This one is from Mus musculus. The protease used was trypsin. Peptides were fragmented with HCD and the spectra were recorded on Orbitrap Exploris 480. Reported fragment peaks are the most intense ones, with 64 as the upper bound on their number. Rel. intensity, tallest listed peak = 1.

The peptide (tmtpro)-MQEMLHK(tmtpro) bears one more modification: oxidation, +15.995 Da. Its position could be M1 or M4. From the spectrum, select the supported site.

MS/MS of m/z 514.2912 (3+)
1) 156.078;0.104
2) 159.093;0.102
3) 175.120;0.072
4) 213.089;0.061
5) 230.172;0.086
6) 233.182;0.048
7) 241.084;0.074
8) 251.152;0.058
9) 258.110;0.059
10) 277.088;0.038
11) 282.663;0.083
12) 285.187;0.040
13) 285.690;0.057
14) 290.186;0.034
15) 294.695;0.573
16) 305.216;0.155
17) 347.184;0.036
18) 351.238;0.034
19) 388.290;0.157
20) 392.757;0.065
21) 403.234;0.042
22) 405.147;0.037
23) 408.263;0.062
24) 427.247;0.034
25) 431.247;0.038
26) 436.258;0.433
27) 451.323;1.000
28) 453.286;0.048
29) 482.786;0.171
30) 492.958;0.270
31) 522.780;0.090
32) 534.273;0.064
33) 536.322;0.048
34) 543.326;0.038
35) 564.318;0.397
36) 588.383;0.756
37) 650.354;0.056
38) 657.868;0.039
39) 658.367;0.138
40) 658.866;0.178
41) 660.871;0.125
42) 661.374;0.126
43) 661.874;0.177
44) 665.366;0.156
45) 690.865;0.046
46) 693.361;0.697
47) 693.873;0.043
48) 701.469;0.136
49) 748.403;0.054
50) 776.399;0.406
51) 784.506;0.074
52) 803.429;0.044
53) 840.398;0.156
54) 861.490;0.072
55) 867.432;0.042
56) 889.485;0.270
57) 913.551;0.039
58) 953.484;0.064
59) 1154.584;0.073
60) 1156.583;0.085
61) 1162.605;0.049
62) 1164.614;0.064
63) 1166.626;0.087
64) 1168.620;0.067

Modified at M4: (tmtpro)-MQEM(ox)LHK(tmtpro). b1 at 436.258, b2 at 564.318 and b3 at 693.361 can be explained by M4 but not by M1.

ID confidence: almost certain, 99%
Fragment ions: 451.323 [y1]; 588.383 [y2]; 294.695 [y2++]; 701.469 [y3]; 351.238 [y3++]; 436.258 [b1]; 564.318 [b2]; 693.361 [b3]; 840.398 [b4]; 953.484 [b5]; 784.506 [y4-CH4SO]; 913.551 [y5-CH4SO]; 776.399 [b4-CH4SO]; 889.485 [b5-CH4SO]; 408.263 [a1]; 536.322 [a2]; 665.366 [a3]; 492.958 [precursor-CH4SO+++]; 251.152 [int LH]; 258.110 [int QE]; 277.088 [int EM(ox)]; 405.147 [int QEM(ox)]; 305.216 [whole tag]